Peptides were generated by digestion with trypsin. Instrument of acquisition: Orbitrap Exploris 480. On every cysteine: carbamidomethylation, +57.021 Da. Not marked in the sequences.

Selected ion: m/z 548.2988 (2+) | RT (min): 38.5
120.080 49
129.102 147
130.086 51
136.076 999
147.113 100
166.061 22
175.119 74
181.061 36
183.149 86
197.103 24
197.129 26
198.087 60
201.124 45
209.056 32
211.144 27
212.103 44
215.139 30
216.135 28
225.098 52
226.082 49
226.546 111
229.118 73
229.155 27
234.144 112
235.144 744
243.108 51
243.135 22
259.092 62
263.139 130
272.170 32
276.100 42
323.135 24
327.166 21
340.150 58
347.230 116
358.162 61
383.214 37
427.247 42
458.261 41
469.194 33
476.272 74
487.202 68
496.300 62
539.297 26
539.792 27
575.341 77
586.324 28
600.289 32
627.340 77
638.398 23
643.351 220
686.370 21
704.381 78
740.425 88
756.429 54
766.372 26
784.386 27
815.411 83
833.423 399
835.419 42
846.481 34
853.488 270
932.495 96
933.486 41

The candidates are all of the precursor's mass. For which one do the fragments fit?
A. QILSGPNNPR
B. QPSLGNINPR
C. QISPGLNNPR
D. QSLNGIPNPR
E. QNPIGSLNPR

E

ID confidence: 0.99
Ions assigned: y1 +R = 175.119, y2 +P = 272.170, y5 +SLN = 586.324, y6 +G = 643.351, y7 +I = 756.429, y8 +P = 853.488, y8++ = 427.247, b2 +QN = 243.108, b2-H2O = 225.098, b2-NH3 = 226.082, b3-NH3 = 323.135, prec-H2O++ = 539.297